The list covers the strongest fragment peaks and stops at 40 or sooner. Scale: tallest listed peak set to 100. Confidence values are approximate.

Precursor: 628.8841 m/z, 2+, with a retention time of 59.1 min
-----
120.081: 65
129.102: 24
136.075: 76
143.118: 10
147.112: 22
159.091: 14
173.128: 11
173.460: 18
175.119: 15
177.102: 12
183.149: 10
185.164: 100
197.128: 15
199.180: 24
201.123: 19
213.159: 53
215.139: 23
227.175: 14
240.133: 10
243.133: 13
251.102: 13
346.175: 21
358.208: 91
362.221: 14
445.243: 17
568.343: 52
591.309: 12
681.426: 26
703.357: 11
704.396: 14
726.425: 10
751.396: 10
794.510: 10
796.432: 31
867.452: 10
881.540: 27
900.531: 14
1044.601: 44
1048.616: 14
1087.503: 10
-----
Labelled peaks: y1 +K at 147.112; y3 +PN at 358.208; y5 +PI at 568.343; y6 +L at 681.426; y7 +I at 794.510; y8 +S at 881.540; y9 +Y at 1044.601; b2 +LV at 213.159; y1-H2O at 129.102; b4-H2O at 445.243; a2 at 185.164; SI-CO internal at 173.128; IL-CO internal at 199.180; SI internal at 201.123; IL internal at 227.175; YS internal at 251.102; Y immonium at 136.075
Sequence: LVYSILPIPNK - 50%; else LVYSLLPIPNK - 50%
These differ only by I and L, which have the same mass.
Neutral mass: 1255.754 Da

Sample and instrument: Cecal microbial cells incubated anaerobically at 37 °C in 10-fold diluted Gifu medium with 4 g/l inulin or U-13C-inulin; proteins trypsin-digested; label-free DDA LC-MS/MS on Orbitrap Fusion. Proteins were cut into peptides with trypsin. The spectra come from Orbitrap Fusion, and fragmentation was by HCD.